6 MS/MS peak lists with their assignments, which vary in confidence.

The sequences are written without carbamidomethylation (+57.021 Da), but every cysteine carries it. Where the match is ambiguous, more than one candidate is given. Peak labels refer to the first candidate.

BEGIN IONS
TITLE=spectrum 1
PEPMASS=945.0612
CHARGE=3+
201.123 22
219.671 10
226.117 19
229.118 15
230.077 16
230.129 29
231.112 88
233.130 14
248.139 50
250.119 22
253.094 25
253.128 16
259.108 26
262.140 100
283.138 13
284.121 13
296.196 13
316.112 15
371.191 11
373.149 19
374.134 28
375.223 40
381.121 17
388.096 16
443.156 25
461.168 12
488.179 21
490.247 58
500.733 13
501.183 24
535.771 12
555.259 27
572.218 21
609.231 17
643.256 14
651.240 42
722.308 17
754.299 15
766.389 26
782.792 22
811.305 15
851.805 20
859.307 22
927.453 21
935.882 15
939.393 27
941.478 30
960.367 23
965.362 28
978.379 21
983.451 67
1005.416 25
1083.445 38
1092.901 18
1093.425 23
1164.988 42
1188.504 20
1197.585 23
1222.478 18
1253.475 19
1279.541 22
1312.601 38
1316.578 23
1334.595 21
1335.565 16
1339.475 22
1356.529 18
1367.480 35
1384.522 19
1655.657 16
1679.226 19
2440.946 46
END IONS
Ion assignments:
ion	m/z
LD-CO internal	201.123
LD internal	229.118
DN internal	230.077
a2	248.139
HD internal	253.094
b2-NH3	259.108
y2	262.140
b3-H2O	373.149
b3-NH3	374.134
y3	375.223
GCY internal	381.121
b4-NH3	488.179
y4	490.247
b5-NH3	651.240
y6	766.389
precursor-NH3³⁺	939.393
y8	983.451
y18²⁺	1083.445
y19²⁺	1164.988
y10	1197.585
b10	1253.475
y21²⁺	1279.541
y11	1312.601
b11-NH3	1367.480
b11	1384.522
b20-H2O	2440.946
Plausible peptides: {"QFDNYGEEFTMHDTIGCYLDIDK and a sodium ion in place of a proton (+21.982 Da), position not fixed by the fragments": 0.90}
Source protein: ATP-dependent RNA helicase DDX1 (Ddx1, Q641Y8); Precursor neutral mass: 2832.162 Da

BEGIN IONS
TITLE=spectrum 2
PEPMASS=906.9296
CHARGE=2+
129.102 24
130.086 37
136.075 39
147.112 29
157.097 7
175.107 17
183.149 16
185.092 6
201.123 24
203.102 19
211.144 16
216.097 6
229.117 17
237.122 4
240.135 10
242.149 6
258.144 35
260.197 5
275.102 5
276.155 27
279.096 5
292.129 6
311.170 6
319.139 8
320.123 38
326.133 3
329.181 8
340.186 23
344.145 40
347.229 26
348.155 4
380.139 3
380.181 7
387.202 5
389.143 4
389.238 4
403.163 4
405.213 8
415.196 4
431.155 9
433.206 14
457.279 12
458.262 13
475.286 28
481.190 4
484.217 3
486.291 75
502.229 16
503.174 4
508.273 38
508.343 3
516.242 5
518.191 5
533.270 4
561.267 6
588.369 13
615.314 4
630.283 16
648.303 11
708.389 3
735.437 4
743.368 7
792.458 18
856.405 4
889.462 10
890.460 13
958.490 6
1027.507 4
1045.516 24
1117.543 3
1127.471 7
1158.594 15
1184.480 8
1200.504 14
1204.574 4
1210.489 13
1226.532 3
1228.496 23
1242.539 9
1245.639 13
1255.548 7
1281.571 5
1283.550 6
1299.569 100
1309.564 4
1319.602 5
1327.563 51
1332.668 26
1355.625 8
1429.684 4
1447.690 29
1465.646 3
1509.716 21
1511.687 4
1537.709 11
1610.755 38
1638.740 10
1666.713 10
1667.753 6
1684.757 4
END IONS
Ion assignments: no ion series assigned
Plausible peptides: no confident match
Precursor neutral mass: 1811.845 Da

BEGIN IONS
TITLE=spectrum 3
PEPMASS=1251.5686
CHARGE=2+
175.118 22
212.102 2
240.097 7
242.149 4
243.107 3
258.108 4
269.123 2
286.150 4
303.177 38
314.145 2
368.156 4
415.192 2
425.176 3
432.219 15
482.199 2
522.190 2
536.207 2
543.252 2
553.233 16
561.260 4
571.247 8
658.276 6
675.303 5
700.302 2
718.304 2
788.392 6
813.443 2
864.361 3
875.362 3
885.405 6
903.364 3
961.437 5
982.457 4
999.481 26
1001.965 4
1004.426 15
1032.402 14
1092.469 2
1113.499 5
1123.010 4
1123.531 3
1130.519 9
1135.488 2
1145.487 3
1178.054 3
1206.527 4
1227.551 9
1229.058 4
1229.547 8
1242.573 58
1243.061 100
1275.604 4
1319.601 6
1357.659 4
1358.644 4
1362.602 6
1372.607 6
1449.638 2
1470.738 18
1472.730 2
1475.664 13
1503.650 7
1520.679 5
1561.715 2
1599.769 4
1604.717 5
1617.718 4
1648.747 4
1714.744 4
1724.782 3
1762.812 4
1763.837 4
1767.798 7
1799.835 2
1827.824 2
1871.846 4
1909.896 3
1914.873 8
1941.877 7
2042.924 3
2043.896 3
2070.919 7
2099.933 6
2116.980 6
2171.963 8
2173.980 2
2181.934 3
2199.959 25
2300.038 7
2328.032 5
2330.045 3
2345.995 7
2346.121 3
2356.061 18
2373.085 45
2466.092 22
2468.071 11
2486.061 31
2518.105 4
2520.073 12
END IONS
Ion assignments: no ion series assigned
Plausible peptides: not identified
Precursor neutral mass: 2501.123 Da

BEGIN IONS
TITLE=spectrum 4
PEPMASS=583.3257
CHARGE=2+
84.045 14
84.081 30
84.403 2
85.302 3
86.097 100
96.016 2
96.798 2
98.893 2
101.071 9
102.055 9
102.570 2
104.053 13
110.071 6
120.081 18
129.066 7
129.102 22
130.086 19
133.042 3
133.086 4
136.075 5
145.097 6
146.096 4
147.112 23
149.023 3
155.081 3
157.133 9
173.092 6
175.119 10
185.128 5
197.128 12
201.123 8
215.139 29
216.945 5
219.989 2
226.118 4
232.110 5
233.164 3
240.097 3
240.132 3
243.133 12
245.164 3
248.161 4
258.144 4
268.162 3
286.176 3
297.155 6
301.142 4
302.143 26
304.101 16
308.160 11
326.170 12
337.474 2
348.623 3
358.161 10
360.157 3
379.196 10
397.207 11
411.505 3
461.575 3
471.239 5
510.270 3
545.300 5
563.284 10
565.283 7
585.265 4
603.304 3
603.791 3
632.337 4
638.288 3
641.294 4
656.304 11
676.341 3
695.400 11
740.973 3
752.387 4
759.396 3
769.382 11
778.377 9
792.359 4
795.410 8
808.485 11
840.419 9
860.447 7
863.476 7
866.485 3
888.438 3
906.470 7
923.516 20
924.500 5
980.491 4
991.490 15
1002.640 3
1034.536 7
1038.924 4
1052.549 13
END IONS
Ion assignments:
ion	m/z
E-H2O immonium	84.045
L/I immonium	86.097
E immonium	102.055
H immonium	110.071
a2	215.139
b2	243.133
b3	358.161
b4	471.239
y6	695.400
y7	808.485
y8	923.516
b9	1034.536
y9	1052.549
Plausible peptides: {"LEDLVEHVVL": 0.55, "another sequence or form": 0.45}
Precursor neutral mass: 1164.637 Da

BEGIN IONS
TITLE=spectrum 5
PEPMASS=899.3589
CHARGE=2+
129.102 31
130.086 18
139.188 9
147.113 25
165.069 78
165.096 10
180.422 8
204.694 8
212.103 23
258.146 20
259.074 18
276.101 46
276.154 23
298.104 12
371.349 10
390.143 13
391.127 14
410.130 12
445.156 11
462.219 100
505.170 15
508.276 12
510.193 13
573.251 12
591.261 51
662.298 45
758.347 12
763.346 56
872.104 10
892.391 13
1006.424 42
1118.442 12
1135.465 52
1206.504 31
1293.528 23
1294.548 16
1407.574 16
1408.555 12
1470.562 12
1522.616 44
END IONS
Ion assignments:
ion	m/z
y1-H2O	129.102
y1-NH3	130.086
y1	147.113
b2-CH4SO	212.103
y2-H2O	258.146
b2-NH3	259.074
b2	276.101
y2	276.154
b3	390.143
EGEE internal	445.156
y4	462.219
b4	505.170
y5-H2O	573.251
y5	591.261
y6	662.298
y7	763.346
y8	892.391
y9	1006.424
y10-NH3	1118.442
y10	1135.465
y11	1206.504
y12	1293.528
y13	1408.555
y14	1522.616
Plausible peptides: {"M(+15.99)QNN(+0.98)SAENETAEGEEK": 0.55, "M(+15.99)QN(+0.98)NSAENETAEGEEK": 0.45}
The doubt is over which residue is modified.
Source protein: Non-muscle caldesmon (Cald1, Q62736); Precursor neutral mass: 1796.703 Da

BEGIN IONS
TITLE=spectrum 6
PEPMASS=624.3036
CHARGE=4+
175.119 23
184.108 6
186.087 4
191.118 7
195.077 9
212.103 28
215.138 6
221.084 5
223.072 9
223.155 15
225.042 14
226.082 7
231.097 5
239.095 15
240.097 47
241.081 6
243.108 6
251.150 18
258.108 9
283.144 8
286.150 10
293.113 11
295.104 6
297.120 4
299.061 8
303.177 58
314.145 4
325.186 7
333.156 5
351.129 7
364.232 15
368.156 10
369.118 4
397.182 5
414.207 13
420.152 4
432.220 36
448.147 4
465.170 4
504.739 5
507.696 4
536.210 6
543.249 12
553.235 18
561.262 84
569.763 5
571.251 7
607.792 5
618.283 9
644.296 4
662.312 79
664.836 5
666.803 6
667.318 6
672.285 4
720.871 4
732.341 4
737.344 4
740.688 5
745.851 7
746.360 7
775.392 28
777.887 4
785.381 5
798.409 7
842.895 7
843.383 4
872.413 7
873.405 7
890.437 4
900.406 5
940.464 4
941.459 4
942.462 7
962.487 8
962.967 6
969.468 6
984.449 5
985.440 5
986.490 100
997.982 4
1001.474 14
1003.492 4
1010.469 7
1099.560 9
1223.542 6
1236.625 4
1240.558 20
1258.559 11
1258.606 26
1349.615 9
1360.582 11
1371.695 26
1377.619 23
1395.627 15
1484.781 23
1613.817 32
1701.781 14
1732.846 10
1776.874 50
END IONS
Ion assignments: no ion series assigned
Plausible peptides: no confident match
Precursor neutral mass: 2493.185 Da

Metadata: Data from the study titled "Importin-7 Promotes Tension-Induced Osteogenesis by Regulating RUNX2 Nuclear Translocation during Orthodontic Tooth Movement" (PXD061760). The sample analysed here came from Rattus norvegicus. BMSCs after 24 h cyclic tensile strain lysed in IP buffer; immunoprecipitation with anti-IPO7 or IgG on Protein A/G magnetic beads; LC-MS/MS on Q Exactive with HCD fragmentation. Digestion: trypsin. The mass spectrometer was Q Exactive. These are deconvoluted peaks, so an ion of higher charge, the precursor included, can appear at its 1+ m/z.